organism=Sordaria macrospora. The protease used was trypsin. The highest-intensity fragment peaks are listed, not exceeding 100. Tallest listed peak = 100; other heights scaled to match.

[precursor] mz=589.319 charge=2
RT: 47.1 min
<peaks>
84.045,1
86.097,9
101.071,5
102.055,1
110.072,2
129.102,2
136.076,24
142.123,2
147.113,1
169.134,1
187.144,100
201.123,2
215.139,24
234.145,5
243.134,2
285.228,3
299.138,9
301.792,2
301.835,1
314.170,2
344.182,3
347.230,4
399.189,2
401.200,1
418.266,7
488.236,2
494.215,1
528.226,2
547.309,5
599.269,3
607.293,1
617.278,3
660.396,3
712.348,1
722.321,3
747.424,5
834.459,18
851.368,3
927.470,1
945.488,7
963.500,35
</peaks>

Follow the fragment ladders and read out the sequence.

At charge 2+, a precursor m/z of 589.319 gives a neutral mass of 1176.623 Da.

From a start of water plus a proton (19.018), the y ions read from the C-terminal end:
y1 147.113: +128.095 = K
y2 234.145: +87.032 = S
y3 347.230: +113.085 = L/I
y4 418.266: +71.036 = A
y5 547.309: +129.043 = E
y6 660.396: +113.087 = L/I
y7 747.424: +87.028 = S
y8 834.459: +87.035 = S
y9 963.500: +129.041 = E
Last y ion to MH+: 214.13 = a gap (could be L/I + T, in either order)

b ladder (N-terminus first), start = proton (1.007):
b2 215.139: +214.132 = a gap (could be L/I + T, in either order)
b3 344.182: +129.043 = E

The steps fix {214.132}ESSLEALSK, where a mass stands for residues that they leave open. Leu and Ile weigh the same, so both are written L.

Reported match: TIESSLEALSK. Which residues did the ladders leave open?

- TI: calculated 214.132, observed 214.132
Total: 1176.624 Da calculated, 1176.623 Da from the precursor.

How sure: 99%
Assigned peaks: 84.045 -> imm E-H2O, 86.097 -> imm L/I, 102.055 -> imm E, 129.102 -> y_1-H2O, 147.113 -> y_1, 187.144 -> a_2, 201.123 -> int. SL, 215.139 -> b_2, 234.145 -> y_2, 243.134 -> int. IE, 314.170 -> int. LEA, 344.182 -> b_3, 347.230 -> y_3, 401.200 -> int. SLEA, 418.266 -> y_4, 547.309 -> y_5, 660.396 -> y_6, 747.424 -> y_7, 834.459 -> y_8, 945.488 -> y_9-H2O, 963.500 -> y_9